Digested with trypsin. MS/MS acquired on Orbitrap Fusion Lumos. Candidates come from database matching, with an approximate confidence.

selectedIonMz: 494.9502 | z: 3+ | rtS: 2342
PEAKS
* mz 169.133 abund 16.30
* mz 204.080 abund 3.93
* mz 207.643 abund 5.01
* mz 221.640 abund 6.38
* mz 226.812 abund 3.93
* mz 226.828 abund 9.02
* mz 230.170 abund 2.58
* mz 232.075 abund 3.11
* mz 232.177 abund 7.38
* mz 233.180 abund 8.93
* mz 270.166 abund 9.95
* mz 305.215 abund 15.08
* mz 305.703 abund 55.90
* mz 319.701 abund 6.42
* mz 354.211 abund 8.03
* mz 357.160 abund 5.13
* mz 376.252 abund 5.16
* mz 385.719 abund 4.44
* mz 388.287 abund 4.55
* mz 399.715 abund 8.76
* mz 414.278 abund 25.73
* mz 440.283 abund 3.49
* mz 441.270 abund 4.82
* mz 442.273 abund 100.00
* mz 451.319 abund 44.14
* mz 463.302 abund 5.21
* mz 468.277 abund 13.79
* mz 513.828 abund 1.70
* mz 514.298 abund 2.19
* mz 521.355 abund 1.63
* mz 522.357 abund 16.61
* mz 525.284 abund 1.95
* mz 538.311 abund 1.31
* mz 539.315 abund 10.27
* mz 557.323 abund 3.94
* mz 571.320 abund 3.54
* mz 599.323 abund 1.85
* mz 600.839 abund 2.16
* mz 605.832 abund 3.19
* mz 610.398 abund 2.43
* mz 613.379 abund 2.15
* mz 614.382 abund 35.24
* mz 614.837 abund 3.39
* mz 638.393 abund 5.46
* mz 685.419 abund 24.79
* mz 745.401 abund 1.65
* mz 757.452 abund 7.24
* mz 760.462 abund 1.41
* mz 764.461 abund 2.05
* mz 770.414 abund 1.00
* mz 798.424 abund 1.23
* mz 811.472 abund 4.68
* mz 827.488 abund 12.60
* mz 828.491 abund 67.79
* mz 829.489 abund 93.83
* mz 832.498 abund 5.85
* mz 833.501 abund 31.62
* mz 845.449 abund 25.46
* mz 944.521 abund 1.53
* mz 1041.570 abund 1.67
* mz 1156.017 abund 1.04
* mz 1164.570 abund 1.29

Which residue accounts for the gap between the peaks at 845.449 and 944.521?
Spacing 99.072 -> valine (V), residue mass 99.068.

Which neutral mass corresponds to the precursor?
1481.829 Da, which is the difference m/z − 1.00728 multiplied by 3.

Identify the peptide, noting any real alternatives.
(tmtpro)-HPVC(cam)AYK(tmtpro) (firm, 99%)

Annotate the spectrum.
442.273 -> b1; 451.319 -> y1; 614.382 -> y2; 414.278 -> a1; 845.449 -> y4; 685.419 -> y3; 305.215 -> cleaved tag; 270.166 -> b2 2+; 399.715 -> b4 2+; 319.701 -> b3 2+; 221.640 -> b1 2+; 638.393 -> b3; 357.160 -> int(PVC(cam)); 204.080 -> int(C(cam)A-CO); 232.075 -> int(C(cam)A); 610.398 -> a3; 1041.570 -> y6; 944.521 -> y5; 798.424 -> b4

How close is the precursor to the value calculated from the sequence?
Taking 494.9509 as the calculated m/z, the error equals -1.5 ppm.

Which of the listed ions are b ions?
b1, b2, b3 and b4.

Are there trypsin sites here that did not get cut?
No.

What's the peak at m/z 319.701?
The peak at m/z 319.701 is b3 2+: the first 3 residues (HPV), charge 2+.